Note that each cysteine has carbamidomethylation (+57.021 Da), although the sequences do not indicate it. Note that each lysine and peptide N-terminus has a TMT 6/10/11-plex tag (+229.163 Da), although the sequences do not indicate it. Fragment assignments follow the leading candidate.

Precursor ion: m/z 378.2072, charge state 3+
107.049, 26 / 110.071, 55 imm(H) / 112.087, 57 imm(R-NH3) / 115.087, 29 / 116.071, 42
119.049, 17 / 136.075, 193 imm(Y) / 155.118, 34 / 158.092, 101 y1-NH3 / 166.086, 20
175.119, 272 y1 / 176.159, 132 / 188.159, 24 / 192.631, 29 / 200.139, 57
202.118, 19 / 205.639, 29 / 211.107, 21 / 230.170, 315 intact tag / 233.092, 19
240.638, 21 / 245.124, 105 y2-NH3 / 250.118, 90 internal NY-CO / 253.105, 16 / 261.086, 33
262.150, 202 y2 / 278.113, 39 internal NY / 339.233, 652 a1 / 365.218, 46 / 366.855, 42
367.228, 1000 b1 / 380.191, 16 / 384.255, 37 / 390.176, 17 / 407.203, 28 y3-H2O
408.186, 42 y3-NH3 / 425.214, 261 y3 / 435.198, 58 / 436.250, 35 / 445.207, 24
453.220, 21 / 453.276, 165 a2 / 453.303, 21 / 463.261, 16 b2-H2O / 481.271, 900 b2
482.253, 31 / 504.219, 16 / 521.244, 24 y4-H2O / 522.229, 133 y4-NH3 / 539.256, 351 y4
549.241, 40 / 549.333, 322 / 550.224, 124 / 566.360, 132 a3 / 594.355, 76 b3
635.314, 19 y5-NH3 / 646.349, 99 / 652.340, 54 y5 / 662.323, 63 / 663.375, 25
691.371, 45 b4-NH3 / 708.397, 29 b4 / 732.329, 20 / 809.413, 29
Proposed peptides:
- HNLNYSR | 0.99
Modifications: only the fixed ones
Calculated monoisotopic mass: 1131.5988 Da
Precursor error: +0.9 ppm
Bond coverage: 6 of 6
Protein match: Delta(3,5)-Delta(2,4)-dienoyl-CoA isomerase, mitochondrial (NEMVEDRAFT_v1g114223, A7SDI6)
Position in protein: 233-239
Taxon: Nematostella vectensis
Neutral mass: 1131.600 Da
Order not shown by the fragments: none

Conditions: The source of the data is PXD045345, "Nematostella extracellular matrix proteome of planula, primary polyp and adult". The sample material stems from Nematostella vectensis. Conditions of this sample: material: decellularized mesoglea (extracellular matrix). Protease used: trypsin. Mass spectrometer: Q Exactive.